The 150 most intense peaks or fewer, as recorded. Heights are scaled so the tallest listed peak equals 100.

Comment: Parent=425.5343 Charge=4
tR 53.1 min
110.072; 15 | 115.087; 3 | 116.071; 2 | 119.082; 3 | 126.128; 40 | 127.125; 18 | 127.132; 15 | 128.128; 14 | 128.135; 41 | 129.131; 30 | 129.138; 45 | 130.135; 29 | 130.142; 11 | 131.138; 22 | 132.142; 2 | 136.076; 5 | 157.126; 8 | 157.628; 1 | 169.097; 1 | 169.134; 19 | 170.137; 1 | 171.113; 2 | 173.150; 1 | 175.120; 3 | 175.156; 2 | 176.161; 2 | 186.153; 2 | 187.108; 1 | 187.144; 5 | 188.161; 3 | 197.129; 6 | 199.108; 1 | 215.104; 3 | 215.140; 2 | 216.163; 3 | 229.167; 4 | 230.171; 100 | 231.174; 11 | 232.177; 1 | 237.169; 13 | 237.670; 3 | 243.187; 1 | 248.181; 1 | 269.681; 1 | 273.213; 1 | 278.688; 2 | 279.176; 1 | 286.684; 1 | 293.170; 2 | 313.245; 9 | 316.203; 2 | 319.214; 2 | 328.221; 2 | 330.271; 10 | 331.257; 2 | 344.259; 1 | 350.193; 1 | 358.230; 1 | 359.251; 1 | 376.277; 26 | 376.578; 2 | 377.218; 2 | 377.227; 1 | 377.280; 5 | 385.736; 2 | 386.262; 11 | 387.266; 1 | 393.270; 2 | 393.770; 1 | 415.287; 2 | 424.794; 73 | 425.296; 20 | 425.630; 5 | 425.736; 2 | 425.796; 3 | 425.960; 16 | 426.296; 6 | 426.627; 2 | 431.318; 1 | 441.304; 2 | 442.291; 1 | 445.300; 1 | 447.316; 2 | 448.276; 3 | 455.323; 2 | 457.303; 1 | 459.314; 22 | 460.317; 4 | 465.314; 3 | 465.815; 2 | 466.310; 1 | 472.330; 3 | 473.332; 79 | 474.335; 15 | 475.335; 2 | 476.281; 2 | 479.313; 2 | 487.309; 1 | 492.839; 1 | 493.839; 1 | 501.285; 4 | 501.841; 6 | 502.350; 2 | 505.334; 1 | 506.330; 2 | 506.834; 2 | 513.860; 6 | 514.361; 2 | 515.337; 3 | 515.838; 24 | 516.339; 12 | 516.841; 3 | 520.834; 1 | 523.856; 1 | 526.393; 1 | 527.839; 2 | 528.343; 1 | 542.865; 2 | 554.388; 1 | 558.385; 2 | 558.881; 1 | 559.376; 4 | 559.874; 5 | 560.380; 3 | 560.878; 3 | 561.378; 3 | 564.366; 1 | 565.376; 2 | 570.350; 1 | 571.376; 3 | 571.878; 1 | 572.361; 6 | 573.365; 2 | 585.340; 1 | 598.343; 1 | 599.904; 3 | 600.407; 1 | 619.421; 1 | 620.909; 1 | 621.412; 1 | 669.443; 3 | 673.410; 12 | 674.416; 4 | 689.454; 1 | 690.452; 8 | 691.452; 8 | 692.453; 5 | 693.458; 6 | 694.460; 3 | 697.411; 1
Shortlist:
  TK(+229.16)VDK(+229.16)PVPK(+229.16), probability 0.99
Molecular formula: C70[13C]12H142N15[15N]3O19
Calculated mass: 1698.1012 Da
Precursor error: +4.0 ppm
Matched intensity: 61%
Bonds covered: 7 of 8
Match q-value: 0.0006
Fragment ions: 126.128 = reporter ion; 127.125 = reporter ion; 127.132 = reporter ion; 128.128 = reporter ion; 128.135 = reporter ion; 129.131 = reporter ion; 129.138 = reporter ion; 130.135 = reporter ion; 130.142 = reporter ion; 131.138 = reporter ion; 132.142 = reporter ion 13C; 230.171 = whole tag; 231.174 = whole tag 13C; 232.177 = whole tag 13C2; 237.169 = y2++; 237.670 = y2++ 13C; 359.251 = y1-NH3; 376.277 = y1; 376.578 = b6+++; 431.318 = a2; 441.304 = b2-H2O; 442.291 = b2-NH3; 455.323 = y2-H2O; 459.314 = b2; 460.317 = b2 13C; 473.332 = y2; 474.335 = y2 13C; 475.335 = y2 13C2; 506.834 = b5-H2O++; 513.860 = y5++; 514.361 = y5++ 13C; 515.838 = b5++; 516.339 = b5++ 13C; 516.841 = b5++ 13C2; 554.388 = y3-H2O; 558.385 = b3; 564.366 = b6++; 570.350 = internal DK(+229.16)P; 571.376 = y6++; 571.878 = y6++ 13C; 572.361 = internal K(+229.16)VD; 573.365 = internal K(+229.16)VD 13C; 620.909 = y7++; 621.412 = y7++ 13C; 669.443 = y4; 673.410 = b4; 674.416 = b4 13C

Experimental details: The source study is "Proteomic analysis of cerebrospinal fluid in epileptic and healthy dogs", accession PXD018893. The sample was prepared from Canis lupus familiaris. Cerebrospinal fluid proteomes of healthy dogs, dogs with idiopathic epilepsy with or without antiepileptic medication, and dogs with seizures due to structural brain abnormalities were compared. Individual samples were TMT-labelled and multiplexed with a pooled internal standard. Sample conditions: material: cerebrospinal fluid. The protease here was trypsin. Spectra from Q Exactive Plus.